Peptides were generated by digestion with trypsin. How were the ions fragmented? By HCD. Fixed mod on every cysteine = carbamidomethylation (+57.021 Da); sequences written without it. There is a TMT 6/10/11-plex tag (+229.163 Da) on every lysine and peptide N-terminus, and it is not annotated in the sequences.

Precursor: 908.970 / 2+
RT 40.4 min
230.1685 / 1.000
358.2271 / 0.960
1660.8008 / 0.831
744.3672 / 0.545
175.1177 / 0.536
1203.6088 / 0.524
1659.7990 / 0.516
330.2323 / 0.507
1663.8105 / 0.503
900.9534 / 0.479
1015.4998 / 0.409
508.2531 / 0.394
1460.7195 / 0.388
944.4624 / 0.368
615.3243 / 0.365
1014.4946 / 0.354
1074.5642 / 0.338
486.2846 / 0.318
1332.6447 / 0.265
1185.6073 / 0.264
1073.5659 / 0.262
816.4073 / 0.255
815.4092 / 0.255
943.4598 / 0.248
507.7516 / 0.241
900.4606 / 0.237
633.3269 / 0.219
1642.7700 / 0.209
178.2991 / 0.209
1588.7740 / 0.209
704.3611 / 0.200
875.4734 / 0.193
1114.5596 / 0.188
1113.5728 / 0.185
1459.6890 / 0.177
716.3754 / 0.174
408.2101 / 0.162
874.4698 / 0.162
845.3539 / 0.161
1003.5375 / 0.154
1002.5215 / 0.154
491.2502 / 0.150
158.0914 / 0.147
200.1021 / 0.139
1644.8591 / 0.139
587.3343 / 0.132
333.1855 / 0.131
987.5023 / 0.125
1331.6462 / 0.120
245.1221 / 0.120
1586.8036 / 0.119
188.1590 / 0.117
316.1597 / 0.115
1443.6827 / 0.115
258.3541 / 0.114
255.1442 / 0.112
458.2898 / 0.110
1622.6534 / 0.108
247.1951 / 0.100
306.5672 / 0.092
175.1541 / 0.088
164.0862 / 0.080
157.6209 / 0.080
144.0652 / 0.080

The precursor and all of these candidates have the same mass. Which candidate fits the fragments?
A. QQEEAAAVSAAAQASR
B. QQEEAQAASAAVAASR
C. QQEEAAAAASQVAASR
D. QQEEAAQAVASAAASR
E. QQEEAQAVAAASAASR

It's E: QQEEAQAVAAASAASR.

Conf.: 99%
Ions assigned:
158.0914 → y1-NH3
175.1177 → y1
200.1021 → internal-AQ
230.1685 → cleaved tag
245.1221 → y2-NH3
316.1597 → y3-NH3
330.2323 → a1
333.1855 → y3
358.2271 → b1
458.2898 → a2
486.2846 → b2
491.2502 → y5
587.3343 → a3
615.3243 → b3
633.3269 → y7
704.3611 → y8
716.3754 → a4
744.3672 → b4
815.4092 → b5
816.4073 → b5 isotope
874.4698 → y10
900.4606 → parent-NH3++
943.4598 → b6
1002.5215 → y11
1014.4946 → b7
1015.4998 → b7 isotope
1073.5659 → y12
1074.5642 → y12 isotope
1113.5728 → b8
1331.6462 → y14
1459.6890 → y15